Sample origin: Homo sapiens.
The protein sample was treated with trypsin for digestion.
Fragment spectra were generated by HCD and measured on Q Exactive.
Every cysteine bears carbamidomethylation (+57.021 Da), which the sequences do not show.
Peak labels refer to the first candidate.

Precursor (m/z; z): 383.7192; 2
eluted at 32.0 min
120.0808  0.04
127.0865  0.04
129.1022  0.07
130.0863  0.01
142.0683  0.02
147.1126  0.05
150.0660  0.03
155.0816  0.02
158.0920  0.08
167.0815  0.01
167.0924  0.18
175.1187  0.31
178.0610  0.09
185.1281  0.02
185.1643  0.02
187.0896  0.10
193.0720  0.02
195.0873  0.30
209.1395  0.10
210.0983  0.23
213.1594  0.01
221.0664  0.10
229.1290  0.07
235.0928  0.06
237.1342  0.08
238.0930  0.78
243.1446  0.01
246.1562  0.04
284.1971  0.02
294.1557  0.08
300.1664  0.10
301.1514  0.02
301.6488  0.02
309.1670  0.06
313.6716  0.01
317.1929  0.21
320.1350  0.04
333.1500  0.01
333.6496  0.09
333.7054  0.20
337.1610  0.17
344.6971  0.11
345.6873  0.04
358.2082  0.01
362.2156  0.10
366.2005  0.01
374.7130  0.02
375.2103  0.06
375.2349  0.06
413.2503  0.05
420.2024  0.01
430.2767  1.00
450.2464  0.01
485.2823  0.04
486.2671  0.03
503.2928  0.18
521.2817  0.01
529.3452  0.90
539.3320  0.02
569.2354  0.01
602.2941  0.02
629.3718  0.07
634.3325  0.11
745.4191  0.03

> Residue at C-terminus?
Arginine (R).

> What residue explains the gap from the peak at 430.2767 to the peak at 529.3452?
Delta = 99.0685; match: valine (V) (residue mass 99.0684).

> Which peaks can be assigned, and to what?
175.1187 y1 | 246.1562 y2 | 317.1929 y3 | 430.2767 y4 | 529.3452 y5 | 333.7054 y6++ | 238.0930 b2 | 337.1610 b3 | 450.2464 b4 | 521.2817 b5 | 158.0920 y1-NH3 | 229.1290 y2-NH3 | 300.1664 y3-NH3 | 413.2503 y4-NH3 | 210.0983 a2 | 309.1670 a3 | 374.7130 precursor-H2O++ | 185.1281 IA internal | 185.1643 VI-CO internal | 209.1395 HV-CO internal | 213.1594 VI internal | 237.1342 HV internal | 284.1971 VIA internal

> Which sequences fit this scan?
(+43.01)-GHVIAAR, 90%

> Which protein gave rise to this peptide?
Acetyl-CoA carboxylase 1 (ACACA, Q13085), residues 503 to 509 (other genes whose proteins hold it: 1).

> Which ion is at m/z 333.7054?
Identity of m/z 333.7054: y6++ - the last 6 residues (HVIAAR), charge 2+.